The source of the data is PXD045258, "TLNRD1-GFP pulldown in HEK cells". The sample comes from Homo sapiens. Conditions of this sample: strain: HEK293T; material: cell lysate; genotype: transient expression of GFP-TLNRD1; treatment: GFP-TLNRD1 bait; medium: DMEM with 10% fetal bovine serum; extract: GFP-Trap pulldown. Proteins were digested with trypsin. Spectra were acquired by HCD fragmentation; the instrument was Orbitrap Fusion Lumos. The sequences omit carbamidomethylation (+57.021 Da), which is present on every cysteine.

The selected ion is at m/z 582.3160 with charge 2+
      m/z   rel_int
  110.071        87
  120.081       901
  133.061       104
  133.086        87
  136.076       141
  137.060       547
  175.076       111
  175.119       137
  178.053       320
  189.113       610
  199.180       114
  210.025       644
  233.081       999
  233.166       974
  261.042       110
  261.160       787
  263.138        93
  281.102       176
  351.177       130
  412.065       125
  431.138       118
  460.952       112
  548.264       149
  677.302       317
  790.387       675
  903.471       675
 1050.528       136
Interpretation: IFLLECNVR (prob. 0.99)
Explained intensity: 51%; Bond coverage: 6 of 8; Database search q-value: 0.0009; Protein match: Ubiquitin carboxyl-terminal hydrolase 24 (USP24, Q9UPU5); Stretches of unproven order: C6-V8
Peak assignments: {"y1": 175.119, "y4": 548.264, "y5": 677.302, "y6": 790.387, "y7": 903.471, "y8": 1050.528, "b2": 261.160, "a2": 233.166, "immonium F": 120.081}